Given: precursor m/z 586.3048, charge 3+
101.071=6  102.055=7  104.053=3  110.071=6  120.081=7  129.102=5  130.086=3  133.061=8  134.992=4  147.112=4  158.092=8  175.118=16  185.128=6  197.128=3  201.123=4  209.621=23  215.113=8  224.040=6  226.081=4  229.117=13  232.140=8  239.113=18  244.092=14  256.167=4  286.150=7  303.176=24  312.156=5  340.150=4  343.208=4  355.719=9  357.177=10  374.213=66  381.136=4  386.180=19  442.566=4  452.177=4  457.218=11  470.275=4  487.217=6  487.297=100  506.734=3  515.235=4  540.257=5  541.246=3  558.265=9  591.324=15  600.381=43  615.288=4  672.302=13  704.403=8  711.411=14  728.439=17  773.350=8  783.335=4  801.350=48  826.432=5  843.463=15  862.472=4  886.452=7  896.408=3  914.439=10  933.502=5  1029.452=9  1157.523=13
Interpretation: THFATGGELDQLLAAGR, near certain, 99%
Formula: C76H121N23O25 | Calculated monoisotopic mass: 1755.8904 Da | Matched intensity: 79% | Bond coverage: 15 of 16 | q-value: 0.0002
Fragment assignments: imm Q at 101.071; imm E at 102.055; imm H at 110.071; imm F at 120.081; y1-17 at 158.092; y1 at 175.118; int LA at 185.128; int LD-28 at 201.123; y2-17 at 215.113; int LD at 229.117; y2 at 232.140; b2 at 239.113; int DQ at 244.092; int LAA at 256.167; y3-17 at 286.150; y3 at 303.176; int LDQ at 357.177; y4 at 374.213; b3 at 386.180; b4 at 457.218; y5-17 at 470.275; y5 at 487.297; b10^2+ at 515.235; b5-18 at 540.257; b5 at 558.265; y6 at 600.381; b6 at 615.288; b7 at 672.302; y7-17 at 711.411; y7 at 728.439; a8 at 773.350; b8-18 at 783.335; b8 at 801.350; y8-17 at 826.432; y8 at 843.463; b9 at 914.439; b10 at 1029.452; b11 at 1157.523

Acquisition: Digestion of the proteins employed trypsin. Note that the instrument was Q Exactive HF.